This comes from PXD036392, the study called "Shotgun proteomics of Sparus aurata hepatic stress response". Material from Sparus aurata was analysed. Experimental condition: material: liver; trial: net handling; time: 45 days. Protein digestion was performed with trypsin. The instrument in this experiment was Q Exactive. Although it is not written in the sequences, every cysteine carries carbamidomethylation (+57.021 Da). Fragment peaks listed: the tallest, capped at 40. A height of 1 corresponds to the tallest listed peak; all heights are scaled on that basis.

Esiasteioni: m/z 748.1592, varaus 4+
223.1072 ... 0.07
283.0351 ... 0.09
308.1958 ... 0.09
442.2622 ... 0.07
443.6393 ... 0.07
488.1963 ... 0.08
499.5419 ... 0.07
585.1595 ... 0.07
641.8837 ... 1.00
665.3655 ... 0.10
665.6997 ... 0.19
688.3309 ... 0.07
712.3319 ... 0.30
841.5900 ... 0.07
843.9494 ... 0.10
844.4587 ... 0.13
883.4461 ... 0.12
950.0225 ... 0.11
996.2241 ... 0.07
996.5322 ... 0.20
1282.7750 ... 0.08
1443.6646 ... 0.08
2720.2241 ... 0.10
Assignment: AKPSSTDPVIPPITMGDPPIGFRDVLLR, tentative
Precursor neutral mass: 2988.608 Da
Assigned peaks: 641.8837 [y11^2], 996.5322 [b10], 665.6997 [y18^3 13C], 844.4587 [y15^2 13C], 883.4461 [b9], 665.3655 [y18^3], 843.9494 [y15^2], 308.1958 [y5^2], 488.1963 [internal PSSTD]